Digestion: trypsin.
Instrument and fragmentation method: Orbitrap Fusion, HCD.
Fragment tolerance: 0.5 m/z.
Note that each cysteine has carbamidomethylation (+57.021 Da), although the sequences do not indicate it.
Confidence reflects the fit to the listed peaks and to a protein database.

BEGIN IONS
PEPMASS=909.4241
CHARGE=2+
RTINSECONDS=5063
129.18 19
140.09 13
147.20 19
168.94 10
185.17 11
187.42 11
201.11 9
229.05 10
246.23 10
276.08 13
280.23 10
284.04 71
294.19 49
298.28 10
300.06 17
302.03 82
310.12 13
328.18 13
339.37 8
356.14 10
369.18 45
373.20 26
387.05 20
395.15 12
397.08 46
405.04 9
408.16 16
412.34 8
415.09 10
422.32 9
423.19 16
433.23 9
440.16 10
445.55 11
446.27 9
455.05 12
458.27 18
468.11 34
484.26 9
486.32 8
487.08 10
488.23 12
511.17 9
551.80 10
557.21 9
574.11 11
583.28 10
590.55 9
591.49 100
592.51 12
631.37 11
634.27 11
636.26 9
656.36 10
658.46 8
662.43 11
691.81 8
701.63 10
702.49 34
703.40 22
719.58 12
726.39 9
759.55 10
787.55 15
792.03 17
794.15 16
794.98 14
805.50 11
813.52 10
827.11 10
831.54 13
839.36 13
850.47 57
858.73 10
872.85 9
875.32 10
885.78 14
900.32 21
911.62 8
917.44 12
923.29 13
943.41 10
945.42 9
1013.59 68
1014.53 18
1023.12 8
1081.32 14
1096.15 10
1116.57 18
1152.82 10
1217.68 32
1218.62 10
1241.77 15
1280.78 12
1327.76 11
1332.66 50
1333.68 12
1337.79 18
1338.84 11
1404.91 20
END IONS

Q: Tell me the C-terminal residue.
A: Lysine, i.e. K.

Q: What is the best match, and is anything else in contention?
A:
1. EGDLADGFYMQPTVFK	0.99

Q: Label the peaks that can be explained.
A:
- y1, 147.20
- y2, 294.19
- y5, 591.49
- y6, 719.58
- y7, 850.47
- y8, 1013.59
- y10, 1217.68
- y11, 1332.66
- y12²⁺, 702.49
- b3, 302.03
- b4, 415.09
- b5, 486.32
- b8, 805.50
- y1-H2O, 129.18
- b6-H2O, 583.28
- a5, 458.27
- y5 isotope, 592.51
- y8 isotope, 1014.53
- y10 isotope, 1218.62
- y11 isotope, 1333.68

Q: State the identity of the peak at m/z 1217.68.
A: Peak at m/z 1217.68, assigned y10: the last 10 residues (GFYMQPTVFK), charge 1+.

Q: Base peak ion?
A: Peak at m/z 591.49, assigned y5: the last 5 residues (PTVFK), charge 1+.

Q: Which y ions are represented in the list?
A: y1, y2, y5, y6, y7, y8, y10, y11 and y12.